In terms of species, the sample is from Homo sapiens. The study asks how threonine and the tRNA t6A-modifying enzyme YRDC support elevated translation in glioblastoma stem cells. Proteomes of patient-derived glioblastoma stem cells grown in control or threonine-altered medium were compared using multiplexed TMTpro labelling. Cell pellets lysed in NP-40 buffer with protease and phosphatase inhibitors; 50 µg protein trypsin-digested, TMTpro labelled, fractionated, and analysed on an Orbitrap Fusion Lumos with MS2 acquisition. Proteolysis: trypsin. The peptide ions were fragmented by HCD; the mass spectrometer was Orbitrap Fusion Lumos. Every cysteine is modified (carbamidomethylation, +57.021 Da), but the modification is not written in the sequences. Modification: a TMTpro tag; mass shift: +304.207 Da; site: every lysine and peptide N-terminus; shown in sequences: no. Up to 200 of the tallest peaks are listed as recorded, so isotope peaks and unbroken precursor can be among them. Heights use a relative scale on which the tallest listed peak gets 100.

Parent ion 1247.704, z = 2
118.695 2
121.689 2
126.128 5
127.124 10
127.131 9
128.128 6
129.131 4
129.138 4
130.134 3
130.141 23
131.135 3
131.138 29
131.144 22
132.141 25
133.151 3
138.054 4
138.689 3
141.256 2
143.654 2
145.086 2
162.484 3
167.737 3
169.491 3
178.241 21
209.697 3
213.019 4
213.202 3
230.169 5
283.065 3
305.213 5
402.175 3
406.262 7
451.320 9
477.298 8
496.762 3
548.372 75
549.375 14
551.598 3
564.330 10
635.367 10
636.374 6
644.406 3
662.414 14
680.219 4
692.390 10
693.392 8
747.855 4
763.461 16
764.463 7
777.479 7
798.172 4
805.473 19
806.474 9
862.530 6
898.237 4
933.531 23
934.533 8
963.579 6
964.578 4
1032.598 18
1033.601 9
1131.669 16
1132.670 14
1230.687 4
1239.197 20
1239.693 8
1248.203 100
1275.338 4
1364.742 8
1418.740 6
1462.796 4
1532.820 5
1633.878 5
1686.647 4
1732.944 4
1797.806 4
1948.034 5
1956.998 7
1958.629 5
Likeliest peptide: TASAGIQVVGDDLTVTNPK
Match confidence: almost certain, 99%
Mods: only the fixed ones | Monoisotopic mass: 2493.3936 Da | Explained intensity: 68% | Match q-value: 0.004 | Protein: Alpha-enolase (ENO1, P06733) | Observed mass: 2493.393 Da | Order not fixed by the main ion series: G10-D12
Annotation: reporter (126.128), reporter (127.124), reporter (127.131), reporter (128.128), reporter (129.131), reporter (129.138), reporter (130.134), reporter (130.141), reporter (131.135), reporter (131.138), reporter (131.144), reporter (132.141), reporter (133.151), cleaved tag (305.213), b1 (406.262), y1 (451.320), b2 (477.298), y2 (548.372), y2 isotope (549.375), b3 (564.330), b4 (635.367), b4 isotope (636.374), y3-18 (644.406), y3 (662.414), b5 (692.390), b5 isotope (693.392), y4 (763.461), y4 isotope (764.463), a6 (777.479), b6 (805.473), b6 isotope (806.474), y5 (862.530), b7 (933.531), b7 isotope (934.533), y6 (963.579), y6 isotope (964.578), b8 (1032.598), b8 isotope (1033.601), b9 (1131.669), b9 isotope (1132.670), precursor-17^2+ (1239.197), precursor-17^2+ isotope (1239.693), b12 (1418.740), y11 (1462.796)